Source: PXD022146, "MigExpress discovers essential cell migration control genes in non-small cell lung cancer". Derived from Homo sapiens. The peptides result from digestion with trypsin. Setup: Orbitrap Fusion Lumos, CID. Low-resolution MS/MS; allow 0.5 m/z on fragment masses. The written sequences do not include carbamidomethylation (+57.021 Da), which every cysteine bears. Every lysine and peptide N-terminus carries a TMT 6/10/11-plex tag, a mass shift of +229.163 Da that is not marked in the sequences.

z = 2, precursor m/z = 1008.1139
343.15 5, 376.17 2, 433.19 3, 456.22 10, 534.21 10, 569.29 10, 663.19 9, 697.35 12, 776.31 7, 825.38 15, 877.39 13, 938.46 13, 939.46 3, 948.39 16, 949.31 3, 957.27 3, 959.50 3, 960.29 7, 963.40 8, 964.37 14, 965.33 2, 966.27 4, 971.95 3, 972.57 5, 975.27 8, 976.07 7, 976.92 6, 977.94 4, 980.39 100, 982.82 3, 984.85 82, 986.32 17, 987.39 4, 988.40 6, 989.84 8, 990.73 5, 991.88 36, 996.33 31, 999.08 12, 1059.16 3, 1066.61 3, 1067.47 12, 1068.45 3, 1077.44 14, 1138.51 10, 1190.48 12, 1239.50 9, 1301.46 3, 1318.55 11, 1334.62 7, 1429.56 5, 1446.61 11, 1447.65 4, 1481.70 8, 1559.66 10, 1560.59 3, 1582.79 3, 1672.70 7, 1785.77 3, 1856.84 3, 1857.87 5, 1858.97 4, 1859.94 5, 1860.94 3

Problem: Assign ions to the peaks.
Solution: 343.15: b1 | 376.17: y1 | 433.19: y2 | 456.22: b2 | 534.21: y3 | 569.29: b3 | 663.19: y4 | 697.35: b4 | 776.31: y5 | 825.38: b5 | 877.39: y6 | 938.46: b6 | 939.46: b6 isotope | 948.39: y7 | 949.31: y7 isotope | 999.08: precursor-H2O++ | 1067.47: b7 | 1068.45: b7 isotope | 1077.44: y8 | 1138.51: b8 | 1190.48: y9 | 1239.50: b9 | 1301.46: y10-NH3 | 1318.55: y10 | 1334.62: b10-H2O | 1429.56: y11-NH3 | 1446.61: y11 | 1447.65: y11 isotope | 1481.70: b11 | 1559.66: y12 | 1560.59: y12 isotope | 1582.79: b12 | 1672.70: y13

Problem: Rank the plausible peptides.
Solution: LLLQQLEATLETGK
Chance of being right: 99%
Lower-ranked matches: none

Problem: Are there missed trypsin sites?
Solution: None were missed.